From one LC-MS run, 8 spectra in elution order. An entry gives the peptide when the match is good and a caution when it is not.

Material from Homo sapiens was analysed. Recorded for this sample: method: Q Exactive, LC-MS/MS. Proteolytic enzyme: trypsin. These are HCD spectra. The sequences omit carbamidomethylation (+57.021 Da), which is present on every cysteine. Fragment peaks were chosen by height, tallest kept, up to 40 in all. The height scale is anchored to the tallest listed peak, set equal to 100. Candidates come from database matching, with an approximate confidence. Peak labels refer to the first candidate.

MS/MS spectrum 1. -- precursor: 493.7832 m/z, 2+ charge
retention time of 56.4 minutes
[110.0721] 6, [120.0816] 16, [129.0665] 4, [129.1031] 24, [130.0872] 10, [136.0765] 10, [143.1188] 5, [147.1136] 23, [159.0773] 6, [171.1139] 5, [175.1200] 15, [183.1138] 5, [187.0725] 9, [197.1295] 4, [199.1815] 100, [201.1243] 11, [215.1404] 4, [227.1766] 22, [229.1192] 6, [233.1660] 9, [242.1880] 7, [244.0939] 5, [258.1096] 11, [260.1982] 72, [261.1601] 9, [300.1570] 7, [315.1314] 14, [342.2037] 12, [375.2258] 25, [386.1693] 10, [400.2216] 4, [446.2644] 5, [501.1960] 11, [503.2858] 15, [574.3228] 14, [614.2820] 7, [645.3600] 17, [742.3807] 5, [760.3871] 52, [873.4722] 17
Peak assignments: y(1) +K = 147.1136, y(2) +L = 260.1982, y(3) +N[+0.9840] = 375.2258, y(4) +A = 446.2644, y(5) +G = 503.2858, y(6) +A = 574.3228, y(7) +A = 645.3600, y(8) +D = 760.3871, y(9) +L = 873.4722, b(2) +IL = 227.1766, b(3) +D = 342.2037, y(1)-H2O = 129.1031, y(1)-NH3 = 130.0872, y(2)-H2O = 242.1880, y(8)-H2O = 742.3807, a(2) = 199.1815, int AG = 129.0665, int DA-CO = 159.0773, int DA = 187.0725, int LD-CO = 201.1243, int LD = 229.1192, int GAN[+0.9840] = 244.0939, int DAA = 258.1096, int LDA = 300.1570, int DAAG = 315.1314
Top hit: ILDAAGAN[+0.9840]LK - confident
Precursor mass error: +7.5 ppm
Bond coverage: 9 of 9

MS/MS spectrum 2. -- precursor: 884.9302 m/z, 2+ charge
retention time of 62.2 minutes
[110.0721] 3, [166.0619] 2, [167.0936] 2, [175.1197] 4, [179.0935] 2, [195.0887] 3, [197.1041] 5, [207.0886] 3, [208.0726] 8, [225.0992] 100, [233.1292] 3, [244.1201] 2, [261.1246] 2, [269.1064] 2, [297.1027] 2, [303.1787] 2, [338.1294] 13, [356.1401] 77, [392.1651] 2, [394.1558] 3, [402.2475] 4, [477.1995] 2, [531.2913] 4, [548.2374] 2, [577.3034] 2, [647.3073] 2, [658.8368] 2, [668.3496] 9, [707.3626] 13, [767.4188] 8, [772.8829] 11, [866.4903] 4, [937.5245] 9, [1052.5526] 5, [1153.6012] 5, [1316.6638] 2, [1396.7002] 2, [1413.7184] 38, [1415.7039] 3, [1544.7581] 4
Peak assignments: y(1) +R = 175.1197, y(2) +Q = 303.1787, y(3) +V = 402.2475, y(4) +E = 531.2913, y(5) +H = 668.3496, y(6) +V = 767.4188, y(7) +V = 866.4903, y(8) +A = 937.5245, y(9) +D = 1052.5526, y(10) +T = 1153.6012, y(10)++ = 577.3034, y(11) +Y = 1316.6638, y(11)++ = 658.8368, y(12) +P = 1413.7184, y(12)++ = 707.3626, y(13) +M = 1544.7581, y(13)++ = 772.8829, b(2) +SH = 225.0992, b(3) +M = 356.1401, y(12)-NH3 = 1396.7002, b(2)-H2O = 207.0886, b(3)-H2O = 338.1294, a(2) = 197.1041, int PY-CO = 233.1292, int PY = 261.1246, int HM = 269.1064, int MPY = 392.1651, int PYTD = 477.1995, int PYTDA = 548.2374, int PYTDAV = 647.3073, imm(H) = 110.0721
Top hit: SHMPYTDAVVHEVQR - confident
Precursor mass error: +5.4 ppm
Bond coverage: 13 of 14

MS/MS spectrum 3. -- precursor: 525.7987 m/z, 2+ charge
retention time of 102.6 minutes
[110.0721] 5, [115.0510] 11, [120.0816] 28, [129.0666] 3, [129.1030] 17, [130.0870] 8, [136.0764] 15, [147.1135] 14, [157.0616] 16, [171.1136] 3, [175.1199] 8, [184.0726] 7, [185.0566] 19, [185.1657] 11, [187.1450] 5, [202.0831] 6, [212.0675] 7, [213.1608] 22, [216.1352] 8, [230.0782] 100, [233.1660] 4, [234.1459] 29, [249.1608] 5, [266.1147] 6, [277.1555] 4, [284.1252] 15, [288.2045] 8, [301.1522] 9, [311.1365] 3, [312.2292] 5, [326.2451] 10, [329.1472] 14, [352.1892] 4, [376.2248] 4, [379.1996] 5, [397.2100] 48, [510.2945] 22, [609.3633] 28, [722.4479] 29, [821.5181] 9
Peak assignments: y(1) +K = 147.1135, y(2) +S = 234.1459, y(3) +Y = 397.2100, y(4) +L = 510.2945, y(5) +V = 609.3633, y(6) +L = 722.4479, y(7) +V = 821.5181, b(2) +NN[+0.9840] = 230.0782, b(3) +V = 329.1472, y(1)-H2O = 129.1030, y(1)-NH3 = 130.0870, y(2)-H2O = 216.1352, y(3)-H2O = 379.1996, b(2)-H2O = 212.0675, b(3)-H2O = 311.1365, a(2) = 202.0831, a(3) = 301.1522, int VL-CO = 185.1657, int VL = 213.1608, int LY-CO = 249.1608, int LY = 277.1555, int VLV = 312.2292, int LVL = 326.2451, int VLY = 376.2248, imm(Y) = 136.0764
Top hit: NN[+0.9840]VLVLYSK - possible / N[+0.9840]NVLVLYSK - possible
The fragments leave the site open.

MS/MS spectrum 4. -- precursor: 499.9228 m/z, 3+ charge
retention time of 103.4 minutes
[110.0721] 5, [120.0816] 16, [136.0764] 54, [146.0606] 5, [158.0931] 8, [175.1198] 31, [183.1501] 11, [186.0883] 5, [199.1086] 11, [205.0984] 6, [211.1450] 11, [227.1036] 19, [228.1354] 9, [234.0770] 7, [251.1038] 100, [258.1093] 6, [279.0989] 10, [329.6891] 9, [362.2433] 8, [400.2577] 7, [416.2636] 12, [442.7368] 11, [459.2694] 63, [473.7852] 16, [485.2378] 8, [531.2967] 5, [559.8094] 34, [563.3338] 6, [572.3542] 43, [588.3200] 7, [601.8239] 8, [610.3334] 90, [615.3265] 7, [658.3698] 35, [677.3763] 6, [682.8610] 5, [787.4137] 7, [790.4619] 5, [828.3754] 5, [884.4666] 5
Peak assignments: y(1) +R = 175.1198, y(4) +GLA = 416.2636, y(5) +F = 563.3338, y(6) +N = 677.3763, y(7) +L = 790.4619, y(8)++ +R = 473.7852, y(9)++ +D = 531.2967, y(10)++ +G = 559.8094, y(11)++ +T = 610.3334, b(2) +N[+0.9840]Y = 279.0989, y(1)-NH3 = 158.0931, y(11)-NH3++ = 601.8239, y(12)-H2O++ = 682.8610, a(2) = 251.1038, int FG = 205.0984, imm(F) = 120.0816, imm(Y) = 136.0764
Top hit: N[+0.9840]YTGDRLNFGLAR - confident
Precursor mass error: +6.3 ppm
Bond coverage: 9 of 12
Likely co-fragmented peptide: VQQEIDDVIGQVR (3+), giving b(2) = 228.1354, y(4) = 459.2694, b(4) = 485.2378, y(5) = 572.3542, b(7) = 828.3754

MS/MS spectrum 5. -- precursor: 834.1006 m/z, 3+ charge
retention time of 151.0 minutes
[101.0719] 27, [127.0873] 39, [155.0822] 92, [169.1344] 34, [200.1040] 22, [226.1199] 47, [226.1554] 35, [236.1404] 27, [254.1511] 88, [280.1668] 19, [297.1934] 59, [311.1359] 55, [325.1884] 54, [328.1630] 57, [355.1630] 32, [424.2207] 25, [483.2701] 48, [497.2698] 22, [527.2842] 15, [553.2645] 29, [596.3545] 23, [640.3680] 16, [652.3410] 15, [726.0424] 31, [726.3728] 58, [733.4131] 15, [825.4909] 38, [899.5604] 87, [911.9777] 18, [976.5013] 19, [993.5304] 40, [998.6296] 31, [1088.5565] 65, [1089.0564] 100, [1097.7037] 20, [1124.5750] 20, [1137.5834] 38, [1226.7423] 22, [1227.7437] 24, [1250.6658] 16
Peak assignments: y(5) = 483.2701, y(6) +L = 596.3545, y(7) +H = 733.4131, y(9) +PY = 993.5304, y(9)++ = 497.2698, y(11) +GS = 1137.5834, y(12) +L = 1250.6658, y(20)++ = 1088.5565, b(2) +GP = 155.0822, b(3) +V = 254.1511, b(4) +A = 325.1884, y(9)-NH3 = 976.5013, b(3)-H2O = 236.1404, a(2) = 127.0873, a(3) = 226.1554, a(4) = 297.1934, int PQ = 226.1199, int PQE = 355.1630, imm(Q) = 101.0719, y(20)++ M+1 = 1089.0564
Top hit: GPVAPQEWQGSLLGSPYHLGPGPR - probable
Precursor mass error: +5.6 ppm
Bond coverage: 9 of 23

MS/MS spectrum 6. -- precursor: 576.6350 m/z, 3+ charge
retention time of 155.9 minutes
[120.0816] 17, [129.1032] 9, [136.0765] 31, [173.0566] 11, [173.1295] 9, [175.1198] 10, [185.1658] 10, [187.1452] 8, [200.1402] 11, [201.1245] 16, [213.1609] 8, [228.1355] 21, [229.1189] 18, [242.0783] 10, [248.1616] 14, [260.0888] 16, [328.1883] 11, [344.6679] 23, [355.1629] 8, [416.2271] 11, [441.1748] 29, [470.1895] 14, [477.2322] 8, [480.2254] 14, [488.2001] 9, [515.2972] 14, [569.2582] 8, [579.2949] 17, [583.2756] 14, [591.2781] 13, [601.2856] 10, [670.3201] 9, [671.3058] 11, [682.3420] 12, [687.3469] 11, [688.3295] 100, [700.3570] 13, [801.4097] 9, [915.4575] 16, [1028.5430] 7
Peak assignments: y(2) +TK = 248.1616, y(4) +NN[+0.9840] = 477.2322, y(5) +N = 591.2781, y(6) +P = 688.3295, y(6)++ = 344.6679, y(7) +L = 801.4097, y(8) +N = 915.4575, y(9) +I = 1028.5430, b(2) +DG = 173.0566, b(3) +S = 260.0888, b(5) +ID = 488.2001, b(6) +L = 601.2856, b(7) +V = 700.3570, y(1)-H2O = 129.1032, y(6)-H2O = 670.3201, y(6)-NH3 = 671.3058, b(3)-H2O = 242.0783, b(4)-H2O = 355.1629, b(5)-H2O = 470.1895, b(6)-H2O = 583.2756, b(7)-H2O = 682.3420, int SI-CO = 173.1295, int LV-CO = 185.1658, int IN-CO = 200.1402, int SI = 201.1245, int LV = 213.1609, int IN = 228.1355, int ID = 229.1189, int DLV = 328.1883, int PNNN[+0.9840] = 441.1748
Top hit: DGSIDLVINLPNNN[+0.9840]TK - likely / DGSIDLVINLPNN[+0.9840]NTK - unlikely
The fragments leave the site open.

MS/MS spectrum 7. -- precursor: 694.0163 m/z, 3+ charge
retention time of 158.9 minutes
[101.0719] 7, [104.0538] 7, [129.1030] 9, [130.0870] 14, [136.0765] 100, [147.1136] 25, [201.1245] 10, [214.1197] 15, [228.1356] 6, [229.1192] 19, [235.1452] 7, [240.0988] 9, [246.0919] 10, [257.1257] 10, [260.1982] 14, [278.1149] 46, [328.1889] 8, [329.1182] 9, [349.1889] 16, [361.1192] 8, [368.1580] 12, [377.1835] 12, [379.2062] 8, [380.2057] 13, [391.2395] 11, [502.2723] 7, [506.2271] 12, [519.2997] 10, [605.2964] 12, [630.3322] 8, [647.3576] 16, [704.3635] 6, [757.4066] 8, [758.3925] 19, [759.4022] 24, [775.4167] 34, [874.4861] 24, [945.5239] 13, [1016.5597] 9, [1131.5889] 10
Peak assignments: y(1) +K = 147.1136, y(2) +L = 260.1982, y(3) +M = 391.2395, y(4) +Q = 519.2997, y(5) +Q = 647.3576, y(6) +Q = 775.4167, y(7) +V = 874.4861, y(8) +A = 945.5239, y(9) +A = 1016.5597, y(10) +D = 1131.5889, b(3) +GGY = 278.1149, b(4) +V = 377.1835, b(5) +E = 506.2271, b(6) +V = 605.2964, b(7) +V = 704.3635, y(1)-H2O = 129.1030, y(1)-NH3 = 130.0870, y(4)-NH3 = 502.2723, y(5)-NH3 = 630.3322, y(6)-NH3 = 758.3925, a(4) = 349.1889, int VE-CO = 201.1245, int VN = 214.1197, int VQ = 228.1356, int VE = 229.1192, int NM = 246.0919, int QQ = 257.1257, int VEV = 328.1889, int NMD = 361.1192, imm(Q) = 101.0719, imm(M) = 104.0538, imm(Y) = 136.0765
Top hit: GGYVEVVNMDAAVQQQMLK - confident
Precursor mass error: +6.8 ppm
Bond coverage: 15 of 18

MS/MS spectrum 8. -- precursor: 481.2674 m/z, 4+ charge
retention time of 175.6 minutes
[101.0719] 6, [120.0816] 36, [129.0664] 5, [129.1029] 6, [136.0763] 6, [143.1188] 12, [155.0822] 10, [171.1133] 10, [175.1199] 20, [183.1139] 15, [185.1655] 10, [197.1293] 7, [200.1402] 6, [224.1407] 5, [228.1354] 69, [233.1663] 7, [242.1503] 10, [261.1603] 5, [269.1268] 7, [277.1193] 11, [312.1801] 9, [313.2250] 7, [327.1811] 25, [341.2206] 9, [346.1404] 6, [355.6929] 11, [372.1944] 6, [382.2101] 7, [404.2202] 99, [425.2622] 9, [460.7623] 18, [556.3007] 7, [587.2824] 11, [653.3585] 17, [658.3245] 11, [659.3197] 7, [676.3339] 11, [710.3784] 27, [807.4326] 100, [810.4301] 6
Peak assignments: y(1) +R = 175.1199, y(2) +H = 312.1801, y(3) +L = 425.2622, y(4) +M = 556.3007, y(5) +P = 653.3585, y(5)++ = 327.1811, y(6) +G = 710.3784, y(6)++ = 355.6929, y(7) +P = 807.4326, y(7)++ = 404.2202, y(8)++ +L = 460.7623, b(2) +QL = 242.1503, b(6) = 676.3339, b(2)-H2O = 224.1407, b(3)-NH3 = 372.1944, b(5)-H2O = 587.2824, b(6)-H2O = 658.3245, a(1) = 101.0719, int GA = 129.0664, int AV-CO = 143.1188, int PG = 155.0822, int AV = 171.1133, int AVG = 228.1354, int LF-CO = 233.1663, int LF = 261.1603, int FE = 277.1193, int GAVL = 341.2206, imm(F) = 120.0816
Top hit: QLFESAVGAVLPGPMLHR - confident
Precursor mass error: +8.4 ppm
Bond coverage: 10 of 17